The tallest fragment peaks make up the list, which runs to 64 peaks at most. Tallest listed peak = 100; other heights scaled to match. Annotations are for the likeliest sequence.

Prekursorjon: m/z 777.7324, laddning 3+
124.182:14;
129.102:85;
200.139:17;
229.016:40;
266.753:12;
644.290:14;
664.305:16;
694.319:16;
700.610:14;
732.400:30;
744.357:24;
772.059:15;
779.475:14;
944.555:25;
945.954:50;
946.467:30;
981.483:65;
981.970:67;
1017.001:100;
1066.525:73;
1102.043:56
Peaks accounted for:
732.40 y7
944.56 y9 +VI
945.95 y17 2+
981.48 y18 2+ +A
1017.00 y19 2+ +A
1066.53 y20 2+ +V
1102.04 y21 2+ +A
200.14 b2 +KA
694.32 b13 2+
772.06 precursor-NH3 3+
Sequence: KAVAAGNSC(cam)RQEDVIATANLSR
Assignment confidence: very likely, 90%
Mods: carbamidomethylation on C9 | Molecular formula: C94H163N33O34S | Theoretical neutral mass: 2330.1761 Da | Mass error: -0.3 ppm | Explained intensity: 58% | Residues the ladder does not order: G6-D13, V14-I15, A16-R22

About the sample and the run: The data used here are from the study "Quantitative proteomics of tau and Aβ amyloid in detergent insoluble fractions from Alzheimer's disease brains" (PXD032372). Species: Homo sapiens. Sample details: material: frontal cortex; clinical group: Alzheimer's disease. For digestion, Lys-N was used. MS instrument: Orbitrap Eclipse | fragmentation: HCD.